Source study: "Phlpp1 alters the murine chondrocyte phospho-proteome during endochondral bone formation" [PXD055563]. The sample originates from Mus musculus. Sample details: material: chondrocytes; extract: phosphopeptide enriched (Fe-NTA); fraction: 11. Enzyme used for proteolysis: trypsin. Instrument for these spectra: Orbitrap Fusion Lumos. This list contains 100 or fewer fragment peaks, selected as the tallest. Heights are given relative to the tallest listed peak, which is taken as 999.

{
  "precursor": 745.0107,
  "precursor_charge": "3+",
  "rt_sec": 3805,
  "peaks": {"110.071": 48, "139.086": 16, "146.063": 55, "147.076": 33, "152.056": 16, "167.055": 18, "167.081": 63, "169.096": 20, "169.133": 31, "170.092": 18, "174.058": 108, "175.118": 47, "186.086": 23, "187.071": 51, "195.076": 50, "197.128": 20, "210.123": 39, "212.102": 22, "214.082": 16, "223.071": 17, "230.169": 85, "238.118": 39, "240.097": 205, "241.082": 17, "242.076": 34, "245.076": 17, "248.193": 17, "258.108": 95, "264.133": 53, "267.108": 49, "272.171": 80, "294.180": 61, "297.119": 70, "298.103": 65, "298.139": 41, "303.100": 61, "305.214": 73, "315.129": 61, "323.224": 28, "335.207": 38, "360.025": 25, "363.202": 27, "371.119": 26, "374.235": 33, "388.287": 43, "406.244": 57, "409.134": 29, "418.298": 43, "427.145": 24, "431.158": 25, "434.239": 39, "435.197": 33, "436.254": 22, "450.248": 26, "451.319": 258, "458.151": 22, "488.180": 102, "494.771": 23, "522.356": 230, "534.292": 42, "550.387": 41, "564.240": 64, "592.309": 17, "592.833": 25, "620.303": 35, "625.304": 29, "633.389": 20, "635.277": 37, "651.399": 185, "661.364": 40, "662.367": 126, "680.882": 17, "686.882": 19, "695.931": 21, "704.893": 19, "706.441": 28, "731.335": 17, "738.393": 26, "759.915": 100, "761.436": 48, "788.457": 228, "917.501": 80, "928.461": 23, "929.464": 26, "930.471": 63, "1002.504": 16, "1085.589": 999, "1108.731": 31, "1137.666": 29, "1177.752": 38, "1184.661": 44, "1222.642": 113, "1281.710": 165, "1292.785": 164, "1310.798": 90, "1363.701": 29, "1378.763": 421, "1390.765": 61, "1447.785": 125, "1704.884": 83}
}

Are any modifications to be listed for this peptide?
Yes, this peptide carries acetylation on the N-terminus, phosphorylation on S7 and a TMTpro tag on K17.

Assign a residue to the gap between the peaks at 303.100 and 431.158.
The gap equals 128.058 and corresponds to glutamine (Q), which has a residue mass of 128.059.

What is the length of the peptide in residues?
The peptide is 17 residues long.

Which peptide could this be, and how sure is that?
(+42.01)-MEQGEAS(+79.97)PPVPAEHEAK(+304.21)
Assignment confidence: 99%

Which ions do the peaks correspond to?
* 110.071 = immonium H
* 146.063 = a1
* 169.096 = internal-PA
* 169.133 = internal-PV-CO
* 174.058 = b1
* 186.086 = internal-QG
* 187.071 = internal-GE
* 197.128 = internal-PV
* 240.097 = internal-EQ-H2O
* 258.108 = internal-EQ
* 267.108 = internal-EH
* 294.180 = internal-PPV
* 297.119 = internal-EQG-H2O
* 298.139 = internal-PAE
* 303.100 = b2
* 305.214 = whole tag
* 315.129 = internal-EQG
* 431.158 = b3
* 435.197 = internal-PAEH
* 450.248 = y5-H2O++
* 451.319 = y1
* 488.180 = b4
* 494.771 = y6++
* 522.356 = y2
* 534.292 = y7-H2O++
* 564.240 = internal-PAEHE
* 592.833 = y8++
* 633.389 = y3-H2O
* 635.277 = internal-PAEHEA
* 651.399 = y3
* 680.882 = y10-H2O++
* 759.915 = y12-H3PO4++
* 788.457 = y4
* 917.501 = y5
* 1085.589 = y7
* 1184.661 = y8
* 1281.710 = y9
* 1378.763 = y10
* 1447.785 = y11-H3PO4
* 1704.884 = y14-H3PO4

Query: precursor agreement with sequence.
Calculation gives m/z 745.0104, hence an error of +0.4 ppm.

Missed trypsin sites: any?
No, none.